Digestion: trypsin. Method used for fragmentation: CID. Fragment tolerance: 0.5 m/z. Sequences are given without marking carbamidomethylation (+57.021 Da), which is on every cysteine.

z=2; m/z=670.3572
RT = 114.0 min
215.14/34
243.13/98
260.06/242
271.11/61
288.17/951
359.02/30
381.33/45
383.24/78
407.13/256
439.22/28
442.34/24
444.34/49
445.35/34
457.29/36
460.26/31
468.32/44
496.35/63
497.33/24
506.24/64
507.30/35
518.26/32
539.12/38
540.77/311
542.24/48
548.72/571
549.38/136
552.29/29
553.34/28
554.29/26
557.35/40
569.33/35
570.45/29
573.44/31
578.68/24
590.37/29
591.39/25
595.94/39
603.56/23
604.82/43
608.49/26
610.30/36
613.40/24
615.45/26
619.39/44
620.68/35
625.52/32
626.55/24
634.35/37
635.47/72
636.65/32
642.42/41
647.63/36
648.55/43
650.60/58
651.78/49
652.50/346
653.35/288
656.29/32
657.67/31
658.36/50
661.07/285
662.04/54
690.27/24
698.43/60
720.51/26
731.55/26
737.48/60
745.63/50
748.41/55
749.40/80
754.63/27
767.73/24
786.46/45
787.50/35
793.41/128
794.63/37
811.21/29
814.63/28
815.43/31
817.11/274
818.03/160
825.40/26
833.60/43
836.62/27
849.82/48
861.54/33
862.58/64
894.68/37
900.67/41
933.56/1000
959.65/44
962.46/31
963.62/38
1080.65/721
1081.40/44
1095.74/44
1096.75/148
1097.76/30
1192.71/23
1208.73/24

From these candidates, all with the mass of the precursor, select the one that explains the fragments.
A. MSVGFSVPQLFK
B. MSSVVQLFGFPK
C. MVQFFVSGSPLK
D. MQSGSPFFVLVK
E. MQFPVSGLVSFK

E fits best. Looking at matched b and y ions, we get 6 for A, 7 for B, 8 for C, 9 for D and 14 for E.

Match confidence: very strong, 98%
Identified fragments: 243.13 is b2-NH3 | 260.06 is b2 | 381.33 is y3 | 407.13 is b3 | 540.77 is y10++ | 690.27 is b6 | 737.48 is y7 | 933.56 is y9 | 1080.65 is y10 | 1208.73 is y11